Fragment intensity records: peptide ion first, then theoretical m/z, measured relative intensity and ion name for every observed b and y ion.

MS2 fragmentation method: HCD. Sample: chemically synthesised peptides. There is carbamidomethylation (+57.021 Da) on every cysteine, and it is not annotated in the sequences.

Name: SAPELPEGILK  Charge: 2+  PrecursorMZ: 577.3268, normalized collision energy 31
<peaks>
147.113[6.0] y1
159.076[6.0] b2
260.197[6.0] y2
328.703[1.0] y6(2+)
385.172[1.0] b4
385.245[1.0] y7(2+)
430.302[6.0] y4
498.292[100.0] y9(2+)
559.345[2.0] y5
656.398[64.0] y6
769.482[40.0] y7
898.524[21.0] y8
995.577[18.0] y9
</peaks>

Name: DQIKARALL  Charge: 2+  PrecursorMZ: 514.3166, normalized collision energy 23
<peaks>
132.102[5.0] y1
244.093[100.0] b2
245.186[4.0] y2
336.232[3.0] y6(2+)
356.709[3.0] b6(2+)
357.177[24.0] b3
392.227[8.0] b7(2+)
392.774[23.0] y7(2+)
448.769[79.0] b8(2+)
456.803[58.0] y8(2+)
472.324[8.0] y4
543.361[43.0] y5
556.309[4.0] b5
671.456[53.0] y6
712.410[3.0] b6
783.447[2.0] b7
784.540[31.0] y7
896.531[2.0] b8
</peaks>

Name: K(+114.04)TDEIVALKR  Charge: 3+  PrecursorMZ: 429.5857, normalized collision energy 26
<peaks>
175.119[12.0] y1
208.653[3.0] y3(2+)
244.171[18.0] y4(2+)
293.705[22.0] y5(2+)
303.214[12.0] y2
344.193[3.0] b2
350.247[7.0] y6(2+)
400.711[2.0] b6(2+)
414.769[5.0] y7(2+)
416.298[28.0] y3
436.230[2.0] b7(2+)
459.220[4.0] b3
472.282[24.0] y8(2+)
487.335[100.0] y4
522.806[32.0] y9(2+)
586.404[51.0] y5
588.262[29.0] b4
699.488[7.0] y6
701.346[56.0] b5
800.415[8.0] b6
828.530[2.0] y7
871.452[3.0] b7
943.557[3.0] y8
1044.605[3.0] y9
</peaks>

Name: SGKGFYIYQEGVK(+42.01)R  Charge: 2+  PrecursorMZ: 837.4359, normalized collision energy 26
<peaks>
175.119[19.0] y1
273.156[14.0] b3
330.177[24.0] b4
345.224[6.0] y2
477.246[29.0] b5
501.314[20.0] y4
630.357[21.0] y5
640.309[26.0] b6
753.393[33.0] b7
758.416[23.0] y6
765.409[33.0] y12(2+)
916.456[12.0] b8
921.479[100.0] y7
1034.563[51.0] y8
1044.515[4.0] b9
1173.557[5.0] b10
1197.626[62.0] y9
1329.647[4.0] b12
1344.695[29.0] y10
1401.716[61.0] y11
1499.753[4.0] b13
</peaks>

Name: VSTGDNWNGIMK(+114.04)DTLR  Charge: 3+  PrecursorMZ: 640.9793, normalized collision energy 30
<peaks>
175.119[19.0] y1
187.108[27.0] b2
288.203[8.0] y2
373.711[5.0] y5(2+)
389.251[19.0] y3
439.232[21.0] y6(2+)
495.774[4.0] y7(2+)
504.278[40.0] y4
524.284[5.0] y8(2+)
581.306[9.0] y9(2+)
674.346[9.0] y10(2+)
731.367[12.0] y11(2+)
746.416[39.0] y5
788.880[4.0] y12(2+)
817.391[25.0] y13(2+)
867.915[31.0] y14(2+)
877.456[100.0] y6
911.431[23.0] y15(2+)
931.390[5.0] b9
990.540[14.0] y7
1047.562[55.0] y8
1161.604[42.0] y9
1347.684[6.0] y10
</peaks>

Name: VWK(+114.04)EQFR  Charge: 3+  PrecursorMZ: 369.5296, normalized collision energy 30
<peaks>
175.119[31.0] y1
286.155[10.0] b2
290.148[13.0] y4(2+)
322.187[32.0] y2
393.201[1.0] b5(2+)
411.217[7.0] y5(2+)
450.246[44.0] y3
466.735[5.0] b6(2+)
504.257[5.0] y6(2+)
528.293[1.0] b3
579.289[100.0] y4
821.426[16.0] y5
</peaks>

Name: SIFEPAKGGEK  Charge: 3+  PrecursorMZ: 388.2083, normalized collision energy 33
<peaks>
147.113[22.0] y1
201.123[10.0] b2
295.169[1.0] y6(2+)
333.177[4.0] y3
343.695[58.0] y7(2+)
390.198[34.0] y4
481.751[2.0] y9(2+)
518.293[29.0] y5
589.330[27.0] y6
686.383[100.0] y7
815.426[3.0] y8
</peaks>